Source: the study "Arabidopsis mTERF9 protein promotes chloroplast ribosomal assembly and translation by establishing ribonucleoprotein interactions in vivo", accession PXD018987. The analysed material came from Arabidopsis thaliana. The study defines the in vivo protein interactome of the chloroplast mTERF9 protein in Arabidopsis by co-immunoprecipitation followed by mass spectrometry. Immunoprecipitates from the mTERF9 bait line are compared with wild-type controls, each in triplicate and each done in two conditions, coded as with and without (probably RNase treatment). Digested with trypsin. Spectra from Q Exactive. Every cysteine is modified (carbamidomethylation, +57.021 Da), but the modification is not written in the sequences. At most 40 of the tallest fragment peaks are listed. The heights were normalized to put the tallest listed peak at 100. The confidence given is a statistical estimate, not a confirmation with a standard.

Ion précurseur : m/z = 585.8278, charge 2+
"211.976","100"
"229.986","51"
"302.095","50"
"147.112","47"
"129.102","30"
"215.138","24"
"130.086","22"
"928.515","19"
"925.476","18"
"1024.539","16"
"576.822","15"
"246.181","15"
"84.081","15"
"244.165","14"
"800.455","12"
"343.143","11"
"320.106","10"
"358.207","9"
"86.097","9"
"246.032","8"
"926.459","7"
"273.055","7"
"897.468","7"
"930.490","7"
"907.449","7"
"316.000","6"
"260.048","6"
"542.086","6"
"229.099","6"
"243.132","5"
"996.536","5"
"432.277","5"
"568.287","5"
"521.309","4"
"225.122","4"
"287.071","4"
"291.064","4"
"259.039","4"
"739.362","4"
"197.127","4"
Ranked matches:
1) ELGAPRDSVVK 0.99
Molecular formula: C50H87N15O17
Theoretical neutral mass: 1169.6404 Da
Mass error: +0.5 ppm
Matched intensity: 47%
Cleavages seen: 6 of 10
Measured neutral mass: 1169.641 Da
Fragment matches: 147.112 y_1, 246.181 y_2, 432.277 y_4, 800.455 y_7, 928.515 y_9, 521.309 y_10^2, 243.132 b_2, 739.362 b_7, 925.476 b_9, 1024.539 b_10, 129.102 y_1-H2O, 130.086 y_1-NH3, 225.122 b_2-H2O, 907.449 b_9-H2O, 215.138 a_2, 897.468 a_9, 996.536 a_10, 576.822 precursor-H2O^2, 84.081 imm K-NH3, 86.097 imm L/I